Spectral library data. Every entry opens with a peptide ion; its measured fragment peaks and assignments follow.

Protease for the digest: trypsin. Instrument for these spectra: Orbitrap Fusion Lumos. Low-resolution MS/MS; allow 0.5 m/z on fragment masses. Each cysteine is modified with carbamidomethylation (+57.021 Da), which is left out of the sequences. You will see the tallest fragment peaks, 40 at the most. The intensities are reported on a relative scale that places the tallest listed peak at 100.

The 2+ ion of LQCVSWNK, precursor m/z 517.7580
110.1	30	?
129.2	50	?
130.0	28	?
131.1	51	?
147.1	19	y1
159.1	18	W immonium
181.1	20	?
199.1	23	?
217.1	82	?
223.2	59	?
225.0	24	b2-NH3
232.1	16	?
242.1	57	b2
245.1	100	?
251.1	44	?
261.1	41	y2
289.0	21	?
304.1	22	?
311.1	17	?
347.1	27	?
358.1	26	?
389.2	24	?
402.0	23	b3
424.1	20	?
440.3	20	?
441.7	32	?
447.2	23	y3
458.2	16	?
500.3	21	?
534.2	37	y4
606.2	70	?
612.5	16	?
633.4	33	y5
677.2	98	?
713.3	23	?
725.4	18	?
784.3	78	?
790.4	70	?
793.3	95	y6
897.4	22	?
Probability correct: 99%